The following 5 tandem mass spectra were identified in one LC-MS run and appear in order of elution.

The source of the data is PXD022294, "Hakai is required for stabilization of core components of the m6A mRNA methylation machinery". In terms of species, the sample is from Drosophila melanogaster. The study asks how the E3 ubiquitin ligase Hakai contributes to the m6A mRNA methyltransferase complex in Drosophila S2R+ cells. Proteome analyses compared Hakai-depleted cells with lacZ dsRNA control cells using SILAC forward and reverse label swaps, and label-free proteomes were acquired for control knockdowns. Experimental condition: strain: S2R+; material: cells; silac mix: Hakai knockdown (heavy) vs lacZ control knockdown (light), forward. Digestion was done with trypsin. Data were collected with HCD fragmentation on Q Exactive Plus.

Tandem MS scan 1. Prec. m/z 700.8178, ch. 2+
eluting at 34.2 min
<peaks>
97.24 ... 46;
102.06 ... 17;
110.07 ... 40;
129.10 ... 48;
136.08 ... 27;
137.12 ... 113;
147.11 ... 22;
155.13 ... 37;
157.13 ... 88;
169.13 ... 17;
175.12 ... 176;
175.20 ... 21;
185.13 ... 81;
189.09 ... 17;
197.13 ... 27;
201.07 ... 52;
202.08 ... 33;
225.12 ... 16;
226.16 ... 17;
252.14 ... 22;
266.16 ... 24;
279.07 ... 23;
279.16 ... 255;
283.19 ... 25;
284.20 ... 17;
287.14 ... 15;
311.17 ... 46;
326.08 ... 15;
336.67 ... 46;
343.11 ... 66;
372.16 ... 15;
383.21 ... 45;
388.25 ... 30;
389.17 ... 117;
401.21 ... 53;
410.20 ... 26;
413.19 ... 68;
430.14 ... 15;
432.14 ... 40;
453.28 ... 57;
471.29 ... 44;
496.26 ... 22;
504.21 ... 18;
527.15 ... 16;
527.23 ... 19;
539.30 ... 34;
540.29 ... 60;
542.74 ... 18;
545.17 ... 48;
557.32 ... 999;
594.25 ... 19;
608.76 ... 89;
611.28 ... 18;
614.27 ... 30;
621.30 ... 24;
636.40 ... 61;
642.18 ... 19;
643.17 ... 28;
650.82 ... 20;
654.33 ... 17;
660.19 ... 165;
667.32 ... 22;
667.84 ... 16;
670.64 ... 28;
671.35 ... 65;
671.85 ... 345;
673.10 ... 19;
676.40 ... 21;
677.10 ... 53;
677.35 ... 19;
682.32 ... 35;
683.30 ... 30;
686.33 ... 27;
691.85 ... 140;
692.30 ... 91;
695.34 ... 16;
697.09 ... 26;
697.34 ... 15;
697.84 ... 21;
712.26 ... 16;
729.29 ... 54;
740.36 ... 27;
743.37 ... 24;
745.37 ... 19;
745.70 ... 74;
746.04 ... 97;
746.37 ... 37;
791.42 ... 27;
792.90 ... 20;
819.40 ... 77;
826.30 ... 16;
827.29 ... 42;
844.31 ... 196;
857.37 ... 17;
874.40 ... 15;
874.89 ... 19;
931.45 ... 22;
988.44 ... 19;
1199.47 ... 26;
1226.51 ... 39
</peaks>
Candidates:
1. AIC(+125.05)NSDDPRER (confidence 0.99)
Error: +4.3 ppm
Matched intensity: 45%
Stretches of unproven order: A1-I2, P8-E10
What each peak is:
557.32 y4
844.31 b7
175.12 y1
692.30 precursor-NH3^2+
608.76 y9^2+
157.13 a2
185.13 b2
413.19 b3
343.11 internal C(+125.05)N
540.29 y4-NH3
729.29 b6
545.17 internal C(+125.05)NSD
336.67 y5^2+
383.21 internal PRE
827.29 b7-NH3
432.14 internal NSDD
1226.51 b10
539.30 y4-H2O
202.08 internal NS
614.27 b5
1199.47 y9-NH3
988.44 y8
527.23 b4
654.33 y5-H2O
857.37 y7-NH3
102.06 Imm-E
826.30 b7-H2O
712.26 b6-NH3
874.40 y7
430.14 internal C(+125.05)NS
287.14 y2-NH3

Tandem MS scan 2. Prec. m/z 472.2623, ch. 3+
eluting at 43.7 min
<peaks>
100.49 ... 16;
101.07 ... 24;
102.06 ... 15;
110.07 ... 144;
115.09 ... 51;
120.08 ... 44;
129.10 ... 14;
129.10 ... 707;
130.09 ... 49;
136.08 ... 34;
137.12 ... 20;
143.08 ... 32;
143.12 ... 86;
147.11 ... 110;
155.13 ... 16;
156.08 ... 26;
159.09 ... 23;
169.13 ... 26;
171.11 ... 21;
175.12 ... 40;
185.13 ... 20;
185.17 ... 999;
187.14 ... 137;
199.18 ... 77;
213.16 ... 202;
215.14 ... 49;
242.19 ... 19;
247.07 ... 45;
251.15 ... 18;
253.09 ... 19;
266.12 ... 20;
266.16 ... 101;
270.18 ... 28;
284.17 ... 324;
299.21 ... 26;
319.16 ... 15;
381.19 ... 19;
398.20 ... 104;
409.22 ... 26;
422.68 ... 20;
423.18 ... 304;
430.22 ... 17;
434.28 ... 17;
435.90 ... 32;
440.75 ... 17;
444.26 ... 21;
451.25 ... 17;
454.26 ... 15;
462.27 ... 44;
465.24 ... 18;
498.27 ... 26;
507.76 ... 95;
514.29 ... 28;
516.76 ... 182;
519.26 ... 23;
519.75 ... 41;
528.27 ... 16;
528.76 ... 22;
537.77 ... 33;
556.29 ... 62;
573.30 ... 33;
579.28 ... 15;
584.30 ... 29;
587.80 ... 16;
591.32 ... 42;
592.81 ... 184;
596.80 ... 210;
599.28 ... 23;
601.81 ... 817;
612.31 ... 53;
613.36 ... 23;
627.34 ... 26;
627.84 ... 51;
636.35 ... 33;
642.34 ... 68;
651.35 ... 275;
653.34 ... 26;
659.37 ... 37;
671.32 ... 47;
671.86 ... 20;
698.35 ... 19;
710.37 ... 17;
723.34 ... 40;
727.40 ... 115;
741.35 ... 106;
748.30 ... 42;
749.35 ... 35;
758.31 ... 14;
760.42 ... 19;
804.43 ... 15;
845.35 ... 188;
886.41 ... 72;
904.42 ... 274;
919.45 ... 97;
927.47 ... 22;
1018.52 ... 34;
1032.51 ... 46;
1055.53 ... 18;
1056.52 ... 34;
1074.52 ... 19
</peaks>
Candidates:
1. LVGLKYENVDHK (confidence 0.99)
Error: +2.4 ppm
Matched intensity: 65%
Stretches of unproven order: V9-D10
What each peak is:
185.17 a2
601.81 y10^2+
129.10 y1-H2O
284.17 y2
651.35 y11^2+
904.42 y7
213.16 b2
592.81 y10-H2O^2+
516.76 y8^2+
110.07 Imm-H
147.11 y1
741.35 y6
266.16 y2-H2O
507.76 y8-H2O^2+
143.12 internal GL-CO
886.41 y7-H2O
642.34 y11-H2O^2+
612.31 y5
130.09 y1-NH3
1032.51 y8
462.27 internal GLKY
723.34 y6-H2O
136.08 Imm-Y
573.30 y9^2+
270.18 b3
299.21 internal GLK
498.27 y4
171.11 internal GL
253.09 internal DH
381.19 y3-H2O
242.19 a3
102.06 Imm-E

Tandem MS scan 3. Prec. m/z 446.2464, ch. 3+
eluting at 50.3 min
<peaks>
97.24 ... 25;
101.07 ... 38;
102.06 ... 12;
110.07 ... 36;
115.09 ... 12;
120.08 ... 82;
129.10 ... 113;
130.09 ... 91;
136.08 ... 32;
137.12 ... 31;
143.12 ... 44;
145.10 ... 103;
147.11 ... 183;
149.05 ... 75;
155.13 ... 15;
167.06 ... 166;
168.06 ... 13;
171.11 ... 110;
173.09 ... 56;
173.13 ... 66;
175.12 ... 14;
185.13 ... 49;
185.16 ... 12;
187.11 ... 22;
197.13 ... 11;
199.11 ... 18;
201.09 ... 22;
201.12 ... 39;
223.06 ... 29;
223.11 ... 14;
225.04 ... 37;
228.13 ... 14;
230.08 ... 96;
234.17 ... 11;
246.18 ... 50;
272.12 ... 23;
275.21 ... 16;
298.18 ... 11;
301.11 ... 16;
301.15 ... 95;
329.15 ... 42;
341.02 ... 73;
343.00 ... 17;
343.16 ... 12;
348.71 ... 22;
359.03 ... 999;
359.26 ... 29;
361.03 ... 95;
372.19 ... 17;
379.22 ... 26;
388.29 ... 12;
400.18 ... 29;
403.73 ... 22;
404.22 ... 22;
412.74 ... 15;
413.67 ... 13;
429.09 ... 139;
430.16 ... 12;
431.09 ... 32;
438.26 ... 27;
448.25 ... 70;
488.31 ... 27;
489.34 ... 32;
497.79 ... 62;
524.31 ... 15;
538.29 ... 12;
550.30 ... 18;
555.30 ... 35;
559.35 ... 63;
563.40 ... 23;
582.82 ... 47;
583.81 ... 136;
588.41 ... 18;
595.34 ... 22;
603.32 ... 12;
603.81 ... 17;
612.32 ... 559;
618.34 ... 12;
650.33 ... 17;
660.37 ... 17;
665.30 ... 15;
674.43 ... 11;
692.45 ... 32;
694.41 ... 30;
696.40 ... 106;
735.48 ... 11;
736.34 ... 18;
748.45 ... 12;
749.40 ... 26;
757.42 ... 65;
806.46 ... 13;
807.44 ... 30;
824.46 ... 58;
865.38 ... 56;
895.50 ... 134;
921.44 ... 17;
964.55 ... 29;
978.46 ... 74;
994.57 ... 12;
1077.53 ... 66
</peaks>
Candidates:
1. IGGDVAQHAELVK (confidence 0.99)
Error: +2.0 ppm
Matched intensity: 43%
Stretches of unproven order: none
What each peak is:
612.32 y12^2+
147.11 y1
583.81 y11^2+
895.50 y8
129.10 y1-H2O
171.11 b2
696.40 y6
230.08 internal GGD
130.09 y1-NH3
978.46 b10
448.25 y8^2+
559.35 y5
497.79 y9^2+
824.46 y7
246.18 y2
143.12 a2
329.15 internal GGDV
101.07 Imm-Q
110.07 Imm-H
555.30 y10^2+
807.44 y7-NH3
359.26 y3
488.31 y4
272.12 internal GDV
404.22 y7-NH3^2+
348.71 y6^2+
403.73 y7-H2O^2+
603.81 y12-NH3^2+
412.74 y7^2+
228.13 b3
806.46 y7-H2O
343.16 b4
603.32 y12-H2O^2+
102.06 Imm-E
994.57 y9
Looks chimeric with: TAAENDFVTLKK/3 at m/z 446.24, with b2 173.09, y2 275.21, y3 388.29, y4 489.34, y5 588.41, y6 735.48, y8 964.55

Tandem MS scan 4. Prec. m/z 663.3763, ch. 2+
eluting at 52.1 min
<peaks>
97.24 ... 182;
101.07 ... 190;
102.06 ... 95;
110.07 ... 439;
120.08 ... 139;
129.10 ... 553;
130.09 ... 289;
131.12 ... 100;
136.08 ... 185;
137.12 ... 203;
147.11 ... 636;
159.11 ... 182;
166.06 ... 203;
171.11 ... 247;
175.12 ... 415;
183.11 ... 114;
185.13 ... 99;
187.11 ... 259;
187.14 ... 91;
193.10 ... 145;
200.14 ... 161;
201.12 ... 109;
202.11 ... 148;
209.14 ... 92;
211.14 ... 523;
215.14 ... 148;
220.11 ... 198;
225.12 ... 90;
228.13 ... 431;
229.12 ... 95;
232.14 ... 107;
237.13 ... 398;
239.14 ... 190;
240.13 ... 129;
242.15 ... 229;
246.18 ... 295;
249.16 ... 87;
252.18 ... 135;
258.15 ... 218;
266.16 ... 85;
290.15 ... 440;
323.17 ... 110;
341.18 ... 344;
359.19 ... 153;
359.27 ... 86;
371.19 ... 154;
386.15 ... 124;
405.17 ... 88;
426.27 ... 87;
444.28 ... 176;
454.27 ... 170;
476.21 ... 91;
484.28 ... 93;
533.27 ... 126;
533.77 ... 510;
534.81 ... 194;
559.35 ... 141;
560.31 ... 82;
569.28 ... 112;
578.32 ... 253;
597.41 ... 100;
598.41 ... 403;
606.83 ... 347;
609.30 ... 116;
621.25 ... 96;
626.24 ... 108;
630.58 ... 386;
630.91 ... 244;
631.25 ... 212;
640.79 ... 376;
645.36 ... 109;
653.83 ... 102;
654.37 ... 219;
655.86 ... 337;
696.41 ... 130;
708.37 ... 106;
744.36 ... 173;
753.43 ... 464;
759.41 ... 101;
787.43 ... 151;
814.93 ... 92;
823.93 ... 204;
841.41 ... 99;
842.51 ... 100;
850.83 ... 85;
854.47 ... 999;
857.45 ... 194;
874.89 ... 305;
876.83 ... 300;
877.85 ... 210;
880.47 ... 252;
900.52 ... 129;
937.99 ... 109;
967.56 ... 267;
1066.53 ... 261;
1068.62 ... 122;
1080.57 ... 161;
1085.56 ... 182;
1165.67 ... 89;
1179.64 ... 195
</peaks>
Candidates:
1. LGSTITGHAELVK (confidence 0.99)
Error: +2.2 ppm
Matched intensity: 35%
Stretches of unproven order: A9-E10
What each peak is:
854.47 y8
147.11 y1
129.10 y1-H2O
753.43 y7
110.07 Imm-H
606.83 y12^2+
341.18 b4-H2O
246.18 y2
130.09 y1-NH3
967.56 y9
578.32 y11^2+
171.11 b2
654.37 precursor-H2O^2+
258.15 b3
1179.64 b12
534.81 y10^2+
454.27 b5-H2O
1080.57 b11
359.19 b4
559.35 y5
696.41 y6
240.13 b3-H2O
1068.62 y10
102.06 Imm-E
484.28 y9^2+
359.27 y3

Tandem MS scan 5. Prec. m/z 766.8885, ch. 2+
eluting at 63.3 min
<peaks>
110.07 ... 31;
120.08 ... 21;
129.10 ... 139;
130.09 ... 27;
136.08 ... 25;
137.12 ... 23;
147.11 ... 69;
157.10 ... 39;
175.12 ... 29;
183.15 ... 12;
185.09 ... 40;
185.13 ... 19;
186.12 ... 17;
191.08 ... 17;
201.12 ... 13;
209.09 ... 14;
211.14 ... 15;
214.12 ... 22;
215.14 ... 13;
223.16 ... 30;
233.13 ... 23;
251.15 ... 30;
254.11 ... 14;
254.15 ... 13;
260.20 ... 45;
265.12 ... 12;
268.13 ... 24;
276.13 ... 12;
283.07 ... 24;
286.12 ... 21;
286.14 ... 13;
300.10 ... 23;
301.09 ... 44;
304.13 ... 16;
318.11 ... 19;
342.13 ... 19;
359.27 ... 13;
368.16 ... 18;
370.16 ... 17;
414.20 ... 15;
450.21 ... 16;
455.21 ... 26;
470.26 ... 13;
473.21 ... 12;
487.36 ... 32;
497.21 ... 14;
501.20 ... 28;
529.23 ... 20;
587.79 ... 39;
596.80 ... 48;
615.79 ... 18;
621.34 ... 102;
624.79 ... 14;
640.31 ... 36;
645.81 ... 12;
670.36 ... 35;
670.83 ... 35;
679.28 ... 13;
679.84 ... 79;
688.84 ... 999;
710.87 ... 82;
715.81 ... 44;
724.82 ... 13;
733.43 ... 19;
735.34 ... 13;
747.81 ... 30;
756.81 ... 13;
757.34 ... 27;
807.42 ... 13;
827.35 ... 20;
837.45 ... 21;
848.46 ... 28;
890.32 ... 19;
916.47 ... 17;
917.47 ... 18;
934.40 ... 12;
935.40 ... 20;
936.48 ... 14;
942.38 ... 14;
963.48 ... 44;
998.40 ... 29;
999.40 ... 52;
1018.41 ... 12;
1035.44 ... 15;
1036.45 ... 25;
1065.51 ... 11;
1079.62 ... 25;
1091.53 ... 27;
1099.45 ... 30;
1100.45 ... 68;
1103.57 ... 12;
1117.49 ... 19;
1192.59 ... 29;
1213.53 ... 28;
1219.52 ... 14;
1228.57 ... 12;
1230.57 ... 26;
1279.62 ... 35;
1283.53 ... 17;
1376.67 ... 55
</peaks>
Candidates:
1. GVPSTQDDMDKVLK (confidence 0.99)
Error: +4.7 ppm
Matched intensity: 53%
Stretches of unproven order: G1-V2, M9-D10
What each peak is:
688.84 y12^2+
129.10 a2
679.84 y12-H2O^2+
147.11 y1
1376.67 y12
596.80 y10^2+
260.20 y2
963.48 y8
185.09 internal PS
157.10 b2
587.79 y10-H2O^2+
640.31 y11^2+
1279.62 y11
487.36 y4
1192.59 y10
848.46 y7
130.09 y1-NH3
1091.53 y9
268.13 internal PST-H2O
529.23 internal PSTQD
733.43 y6
414.20 internal PSTQ
254.15 b3
359.27 y3
286.14 internal PST